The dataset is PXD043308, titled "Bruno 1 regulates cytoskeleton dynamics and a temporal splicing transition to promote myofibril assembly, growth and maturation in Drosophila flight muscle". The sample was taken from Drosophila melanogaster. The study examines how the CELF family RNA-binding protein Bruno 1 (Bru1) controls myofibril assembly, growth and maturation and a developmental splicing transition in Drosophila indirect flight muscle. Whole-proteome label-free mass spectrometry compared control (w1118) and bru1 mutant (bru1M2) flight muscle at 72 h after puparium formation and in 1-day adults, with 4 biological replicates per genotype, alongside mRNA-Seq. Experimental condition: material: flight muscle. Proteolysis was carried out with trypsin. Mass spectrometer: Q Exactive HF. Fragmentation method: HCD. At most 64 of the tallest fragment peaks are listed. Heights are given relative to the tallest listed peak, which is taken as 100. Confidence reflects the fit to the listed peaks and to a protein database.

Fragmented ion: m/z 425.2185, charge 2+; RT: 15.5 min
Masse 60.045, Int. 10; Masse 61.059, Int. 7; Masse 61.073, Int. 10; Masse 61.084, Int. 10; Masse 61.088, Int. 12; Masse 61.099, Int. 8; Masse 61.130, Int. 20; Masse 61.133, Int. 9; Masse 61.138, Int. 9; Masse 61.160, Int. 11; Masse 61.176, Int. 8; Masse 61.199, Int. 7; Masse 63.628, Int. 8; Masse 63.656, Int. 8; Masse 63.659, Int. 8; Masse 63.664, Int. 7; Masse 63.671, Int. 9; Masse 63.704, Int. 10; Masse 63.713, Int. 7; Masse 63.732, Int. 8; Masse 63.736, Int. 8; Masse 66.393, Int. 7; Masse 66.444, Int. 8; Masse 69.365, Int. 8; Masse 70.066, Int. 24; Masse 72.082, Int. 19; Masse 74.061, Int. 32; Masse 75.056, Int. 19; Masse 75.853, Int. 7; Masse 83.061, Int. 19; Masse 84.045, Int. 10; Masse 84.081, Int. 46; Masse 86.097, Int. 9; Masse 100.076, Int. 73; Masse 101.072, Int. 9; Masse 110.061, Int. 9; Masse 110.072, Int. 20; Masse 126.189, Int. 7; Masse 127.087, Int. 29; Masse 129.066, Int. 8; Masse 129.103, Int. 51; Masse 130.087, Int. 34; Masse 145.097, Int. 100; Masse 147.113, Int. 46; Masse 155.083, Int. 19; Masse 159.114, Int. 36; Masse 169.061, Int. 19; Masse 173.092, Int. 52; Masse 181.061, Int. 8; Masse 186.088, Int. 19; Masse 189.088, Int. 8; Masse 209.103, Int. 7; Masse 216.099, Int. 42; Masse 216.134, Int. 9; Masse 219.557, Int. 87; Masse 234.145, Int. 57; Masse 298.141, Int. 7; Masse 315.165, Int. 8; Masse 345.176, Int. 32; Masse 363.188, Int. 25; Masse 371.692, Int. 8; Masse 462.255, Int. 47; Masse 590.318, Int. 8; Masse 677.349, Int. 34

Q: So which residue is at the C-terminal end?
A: Lysine (K).

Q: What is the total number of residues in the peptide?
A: It has 8 residues.

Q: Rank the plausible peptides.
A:
* ATSQVESK (prob. 0.99)

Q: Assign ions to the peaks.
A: {"147.11": "y1", "234.15": "y2", "363.19": "y3", "462.26": "y4", "590.32": "y5", "677.35": "y6", "173.09": "b2", "129.10": "y1-H2O", "130.09": "y1-NH3", "216.13": "y2-H2O", "345.18": "y3-H2O", "155.08": "b2-H2O", "145.10": "a2", "315.17": "int(SQV)", "60.05": "immonium S", "72.08": "immonium V", "74.06": "immonium T", "84.05": "immonium E-H2O", "84.08": "immonium K-NH3", "101.07": "immonium Q"}

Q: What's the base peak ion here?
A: The ion a2 accounts for m/z 145.097: the first 2 residues (AT), charge 1+, minus CO.

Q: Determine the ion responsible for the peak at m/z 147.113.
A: Identity of m/z 147.113: y1 - the last residue (K), charge 1+.

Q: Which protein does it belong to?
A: 3-dehydrosphinganine reductase (Kdsr, Q9VBU5), residues 329 to 336.

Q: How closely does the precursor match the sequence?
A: The m/z should be 425.2193 in theory, so the error is -1.8 ppm.